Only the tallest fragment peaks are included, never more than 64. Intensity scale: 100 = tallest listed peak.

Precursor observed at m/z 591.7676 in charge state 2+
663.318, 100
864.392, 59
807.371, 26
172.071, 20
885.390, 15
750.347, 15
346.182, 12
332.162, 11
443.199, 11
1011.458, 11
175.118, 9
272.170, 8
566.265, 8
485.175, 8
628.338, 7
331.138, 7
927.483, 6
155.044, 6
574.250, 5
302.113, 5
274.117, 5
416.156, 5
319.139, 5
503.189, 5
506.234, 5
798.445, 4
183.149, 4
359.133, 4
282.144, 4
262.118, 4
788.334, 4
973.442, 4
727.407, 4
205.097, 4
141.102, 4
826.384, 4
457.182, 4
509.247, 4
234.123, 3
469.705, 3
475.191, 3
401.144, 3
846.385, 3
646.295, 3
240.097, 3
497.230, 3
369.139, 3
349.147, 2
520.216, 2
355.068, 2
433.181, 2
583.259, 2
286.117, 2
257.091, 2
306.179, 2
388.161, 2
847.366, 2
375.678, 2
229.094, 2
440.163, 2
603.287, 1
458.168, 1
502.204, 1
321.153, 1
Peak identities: 175.118 (y1), 346.182 (y4), 509.247 (y5), 566.265 (y6), 663.318 (y7), 332.162 (y7²⁺), 750.347 (y8), 375.678 (y8²⁺), 807.371 (y9), 864.392 (y10), 1011.458 (y11), 506.234 (y11²⁺), 172.071 (b2), 319.139 (b3), 433.181 (b5), 520.216 (b6), 646.295 (y7-NH3), 846.385 (y10-H2O), 847.366 (y10-NH3), 497.230 (y11-H2O²⁺), 155.044 (b2-NH3), 302.113 (b3-NH3), 359.133 (b4-NH3), 416.156 (b5-NH3), 502.204 (b6-H2O), 503.189 (b6-NH3), 205.097 (internal FG), 234.123 (internal NF-CO), 262.118 (internal NF), 349.147 (internal FGGS)
Top candidate: GNFGGSPGYGGGR (near certain, 99%)
Modified residues: none
Molecular formula: C50H71N17O17
Calculated monoisotopic mass: 1181.5214 Da
Species: Homo sapiens
Measured neutral mass: 1181.521 Da

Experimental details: The biological source of the sample is Homo sapiens. Sample details: run type: fraction series; strain: Jurkat; material: cell lysate; extract: ubiquitinated peptides (COFRADIC enrichment); method: Q Exactive. Ions fragmented via HCD.